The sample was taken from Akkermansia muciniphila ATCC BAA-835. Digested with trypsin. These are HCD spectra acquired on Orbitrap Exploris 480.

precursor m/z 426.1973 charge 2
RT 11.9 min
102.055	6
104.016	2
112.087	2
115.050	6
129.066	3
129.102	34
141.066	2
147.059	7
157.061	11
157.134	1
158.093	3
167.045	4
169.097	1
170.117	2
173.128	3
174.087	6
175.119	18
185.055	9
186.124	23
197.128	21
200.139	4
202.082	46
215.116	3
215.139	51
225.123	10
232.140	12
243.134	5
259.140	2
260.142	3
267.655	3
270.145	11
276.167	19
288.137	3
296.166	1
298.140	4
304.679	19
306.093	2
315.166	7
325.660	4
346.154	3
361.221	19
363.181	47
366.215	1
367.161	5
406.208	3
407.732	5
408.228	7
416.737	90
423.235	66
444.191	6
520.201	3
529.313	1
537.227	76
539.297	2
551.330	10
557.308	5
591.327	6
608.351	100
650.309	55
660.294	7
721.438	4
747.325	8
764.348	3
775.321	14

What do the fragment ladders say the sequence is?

For precursor m/z 426.1973 and charge 2+: neutral mass 850.380 Da.

y series, read from the C-terminus, beginning at water plus a proton (19.018):
y1 175.119: +156.101 = R
y2 232.140: +57.021 = G
y3 363.181: +131.041 = M
y? 537.227: +174.046 = a gap, perhaps A + C, or S + S
y? 650.309: +113.082 = L/I
y? 764.348: +114.039 = N
Subtracting the last y ion from MH+: 87.04 = S

b ladder as read from the N-terminus, with a proton (1.007) as the base:
b2 202.082: +201.075 = a gap, perhaps N + S
b3 315.166: +113.084 = L/I

From these steps alone: SNL<gap 174.046>MGR. L stands for leucine or isoleucine, which have the same mass.

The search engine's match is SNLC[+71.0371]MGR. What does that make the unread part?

174.046 Da is C[+71.0371], whose residues add up to 174.046.
The peptide's calculated mass is 850.379 Da.

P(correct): 0.90
Matched peaks: 537.227 is y4; 650.309 is y5; 363.181 is y3; 202.082 is b2; 175.119 is y1; 232.140 is y2; 185.055 is b2-NH3; 747.325 is y6-NH3; 315.166 is b3; 174.087 is a2; 298.140 is b3-NH3; 325.660 is y5²⁺; 158.093 is y1-NH3; 346.154 is y3-NH3; 764.348 is y6; 520.201 is y4-NH3; 215.116 is y2-NH3; 112.087 is imm. R-NH3